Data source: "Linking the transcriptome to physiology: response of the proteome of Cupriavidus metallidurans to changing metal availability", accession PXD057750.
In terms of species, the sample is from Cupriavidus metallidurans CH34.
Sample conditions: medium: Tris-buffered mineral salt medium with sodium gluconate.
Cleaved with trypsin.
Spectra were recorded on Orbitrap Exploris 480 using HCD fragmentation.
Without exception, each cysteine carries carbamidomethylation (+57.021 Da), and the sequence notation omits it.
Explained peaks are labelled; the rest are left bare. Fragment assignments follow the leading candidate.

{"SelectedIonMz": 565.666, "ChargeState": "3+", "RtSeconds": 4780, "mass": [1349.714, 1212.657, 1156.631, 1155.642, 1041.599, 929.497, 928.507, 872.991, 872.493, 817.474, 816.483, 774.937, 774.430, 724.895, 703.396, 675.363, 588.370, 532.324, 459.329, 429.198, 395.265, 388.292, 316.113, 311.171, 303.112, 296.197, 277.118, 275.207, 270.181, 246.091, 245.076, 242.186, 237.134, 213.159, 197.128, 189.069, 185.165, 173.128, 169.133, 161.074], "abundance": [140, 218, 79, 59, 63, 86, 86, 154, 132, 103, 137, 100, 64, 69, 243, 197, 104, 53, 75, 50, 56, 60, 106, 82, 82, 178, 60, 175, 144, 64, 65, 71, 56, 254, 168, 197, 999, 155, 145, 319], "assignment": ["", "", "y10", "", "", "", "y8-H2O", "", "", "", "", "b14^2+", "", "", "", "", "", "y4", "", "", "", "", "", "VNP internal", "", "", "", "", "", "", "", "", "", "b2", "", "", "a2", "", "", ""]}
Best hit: LVLVNPIGLEDWKAK
ID confidence: tentative
Observed mass: 1693.976 Da